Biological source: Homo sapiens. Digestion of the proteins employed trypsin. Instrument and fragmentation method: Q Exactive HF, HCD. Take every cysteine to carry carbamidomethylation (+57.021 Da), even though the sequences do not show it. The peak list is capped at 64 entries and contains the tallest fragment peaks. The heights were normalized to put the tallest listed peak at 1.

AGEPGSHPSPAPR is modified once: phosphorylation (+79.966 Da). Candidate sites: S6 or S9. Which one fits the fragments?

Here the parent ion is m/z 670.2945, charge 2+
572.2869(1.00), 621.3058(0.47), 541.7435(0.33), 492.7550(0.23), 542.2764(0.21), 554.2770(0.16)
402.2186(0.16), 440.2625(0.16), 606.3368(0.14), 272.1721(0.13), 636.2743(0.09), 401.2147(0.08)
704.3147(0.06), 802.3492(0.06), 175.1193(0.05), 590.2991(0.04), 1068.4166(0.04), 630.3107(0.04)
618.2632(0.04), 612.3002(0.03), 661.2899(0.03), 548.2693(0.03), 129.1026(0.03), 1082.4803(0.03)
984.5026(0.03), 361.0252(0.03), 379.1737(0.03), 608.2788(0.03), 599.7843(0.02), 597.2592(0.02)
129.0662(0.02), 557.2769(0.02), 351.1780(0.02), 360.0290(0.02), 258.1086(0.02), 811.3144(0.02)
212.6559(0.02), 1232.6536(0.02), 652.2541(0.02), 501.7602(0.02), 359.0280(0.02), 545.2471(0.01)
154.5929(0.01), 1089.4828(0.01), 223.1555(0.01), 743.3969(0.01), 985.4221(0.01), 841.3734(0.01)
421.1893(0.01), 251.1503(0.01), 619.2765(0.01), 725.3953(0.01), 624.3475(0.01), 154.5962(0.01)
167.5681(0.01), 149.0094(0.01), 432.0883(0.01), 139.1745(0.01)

Checked against b7 at 636.2743, y6 at 704.3147 and y7 at 841.3734: S9 fits, no fit for S6. It is on S9, making the peptide AGEPGSHPS[Phospho]PAPR.

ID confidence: very strong, 99%
Peaks accounted for:
b2 129.07
y1 175.12
b3 258.11
y2 272.17
int PGSH 379.17
y7^2+ 421.19
y4 440.26
y10-H3PO4^2+ 492.76
y10^2+ 541.74
y11-H3PO4^2+ 557.28
y11-H2O^2+ 597.26
y6-H3PO4 606.34
a7 608.28
b7-H2O 618.26
parent-H3PO4^2+ 621.31
b7 636.27
parent-H2O^2+ 661.29
y6 704.31
y7-H3PO4 743.40
b9-H3PO4 802.35
y7 841.37
y10-H3PO4 984.50
y9 985.42
b11 1068.42
y10 1082.48